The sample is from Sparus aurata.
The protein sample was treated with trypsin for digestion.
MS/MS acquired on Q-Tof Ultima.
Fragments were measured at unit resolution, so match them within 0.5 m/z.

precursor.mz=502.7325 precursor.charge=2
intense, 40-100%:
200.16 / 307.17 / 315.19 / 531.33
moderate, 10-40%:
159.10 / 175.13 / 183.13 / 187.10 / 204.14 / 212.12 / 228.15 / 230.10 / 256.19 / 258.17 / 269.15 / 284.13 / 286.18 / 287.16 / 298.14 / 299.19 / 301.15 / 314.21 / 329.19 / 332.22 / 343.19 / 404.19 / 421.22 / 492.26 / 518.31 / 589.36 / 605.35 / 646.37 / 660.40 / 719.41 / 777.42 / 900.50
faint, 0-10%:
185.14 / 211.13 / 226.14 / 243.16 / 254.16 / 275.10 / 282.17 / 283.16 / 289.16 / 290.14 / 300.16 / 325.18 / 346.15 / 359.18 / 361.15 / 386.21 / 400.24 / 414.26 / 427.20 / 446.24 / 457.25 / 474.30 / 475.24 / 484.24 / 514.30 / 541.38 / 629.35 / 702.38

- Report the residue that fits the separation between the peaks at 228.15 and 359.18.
  The interval measures 131.03 and matches methionine (M), residue mass 131.04.

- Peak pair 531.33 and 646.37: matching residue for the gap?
  It works out to 115.04, which fits aspartate (D) (residue mass 115.03).

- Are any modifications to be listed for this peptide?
  No, none.

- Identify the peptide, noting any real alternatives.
  NLMDGGLER
Probability correct: 0.98

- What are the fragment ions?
  y1+ +R = 175.13, y5+ = 531.33, y6+ +D = 646.37, y7+ +M = 777.42, b2+ +NL = 228.15, b3+ +M = 359.18, y2-H2O+ = 286.18, y3-NH3+ = 400.24, y6-NH3+ = 629.35, b2-NH3+ = 211.13, a2+ = 200.16, y5-NH3+ or b5-NH3+ = 514.30